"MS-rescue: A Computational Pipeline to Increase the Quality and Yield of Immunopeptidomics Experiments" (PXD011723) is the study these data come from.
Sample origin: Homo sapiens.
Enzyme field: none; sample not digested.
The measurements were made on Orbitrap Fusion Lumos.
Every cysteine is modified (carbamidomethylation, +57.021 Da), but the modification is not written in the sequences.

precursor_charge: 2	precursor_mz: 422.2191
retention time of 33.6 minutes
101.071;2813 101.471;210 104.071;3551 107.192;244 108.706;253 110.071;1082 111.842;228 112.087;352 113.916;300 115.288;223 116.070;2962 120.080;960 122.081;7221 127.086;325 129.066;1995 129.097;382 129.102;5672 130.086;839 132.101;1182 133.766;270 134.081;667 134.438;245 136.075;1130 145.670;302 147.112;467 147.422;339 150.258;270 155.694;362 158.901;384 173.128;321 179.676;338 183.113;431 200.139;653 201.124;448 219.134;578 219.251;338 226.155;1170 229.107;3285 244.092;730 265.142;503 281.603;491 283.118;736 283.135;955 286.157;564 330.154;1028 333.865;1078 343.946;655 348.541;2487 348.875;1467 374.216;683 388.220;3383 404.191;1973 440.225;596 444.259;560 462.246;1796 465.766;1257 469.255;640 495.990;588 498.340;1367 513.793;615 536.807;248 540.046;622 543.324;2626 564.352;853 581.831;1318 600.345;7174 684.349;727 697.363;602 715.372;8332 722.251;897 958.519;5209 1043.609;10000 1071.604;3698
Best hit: GADGPRASL (0.98)
Calculated monoisotopic mass: 842.4246 Da
Taxon: Homo sapiens
Measured neutral mass: 842.424 Da
Stretches of unproven order: G1-A2, P5-A7
Matched peaks: 132.101: y(1), 219.134: y(2), 543.324: y(5), 600.345: y(6), 715.372: y(7), 129.066: b(2), 244.092: b(3), 201.124: y(2)-H2O, 697.363: y(7)-H2O, 101.071: a(2), 112.087: imm R-NH3